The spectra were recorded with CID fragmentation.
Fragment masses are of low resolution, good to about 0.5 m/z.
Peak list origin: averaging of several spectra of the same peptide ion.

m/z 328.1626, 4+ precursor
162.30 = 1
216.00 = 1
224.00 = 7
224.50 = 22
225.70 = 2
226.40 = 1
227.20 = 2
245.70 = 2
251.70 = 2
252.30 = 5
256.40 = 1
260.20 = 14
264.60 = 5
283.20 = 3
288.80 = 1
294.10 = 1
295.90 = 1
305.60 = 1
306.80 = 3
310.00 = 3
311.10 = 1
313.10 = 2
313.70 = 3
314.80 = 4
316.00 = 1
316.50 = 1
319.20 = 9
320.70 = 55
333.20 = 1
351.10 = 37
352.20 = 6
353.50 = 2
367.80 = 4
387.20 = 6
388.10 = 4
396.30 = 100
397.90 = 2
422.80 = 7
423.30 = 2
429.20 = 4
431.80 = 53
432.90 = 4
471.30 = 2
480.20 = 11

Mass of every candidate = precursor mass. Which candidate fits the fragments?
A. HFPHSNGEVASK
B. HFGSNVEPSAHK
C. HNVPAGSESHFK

HNVPAGSESHFK, listed as C. b and y ions that find a matching peak: 7 for A, 4 for B and 16 for C.

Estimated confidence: 99%
Labelled peaks: 367.80 is y6++; 396.30 is y7++; 431.80 is y8++; 480.20 is y9++; 320.70 is y9+++; 351.10 is b3+; 224.50 is b4++; 260.20 is b5++; 352.20 is b3+ isotope